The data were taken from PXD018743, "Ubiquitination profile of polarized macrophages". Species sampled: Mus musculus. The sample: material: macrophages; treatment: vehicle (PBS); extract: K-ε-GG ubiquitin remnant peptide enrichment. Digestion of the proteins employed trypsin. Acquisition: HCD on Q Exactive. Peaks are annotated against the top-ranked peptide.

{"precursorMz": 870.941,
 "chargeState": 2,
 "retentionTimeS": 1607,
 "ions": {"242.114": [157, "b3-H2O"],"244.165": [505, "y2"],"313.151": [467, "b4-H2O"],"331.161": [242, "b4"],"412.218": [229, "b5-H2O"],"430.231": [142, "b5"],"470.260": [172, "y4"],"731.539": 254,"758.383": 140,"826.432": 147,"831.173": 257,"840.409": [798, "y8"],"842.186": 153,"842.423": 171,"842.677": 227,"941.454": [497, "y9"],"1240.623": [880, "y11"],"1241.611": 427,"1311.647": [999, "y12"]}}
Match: TASAVAGK(gg)TPDASPEPK [fairly confident]
Explained intensity: 74%; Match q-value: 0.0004; Protein: 26S proteasome non-ATPase regulatory subunit 1 (Psmd1, Q3TXS7); Location: 303-319; Organism: Mus musculus; Neutral mass: 1739.867 Da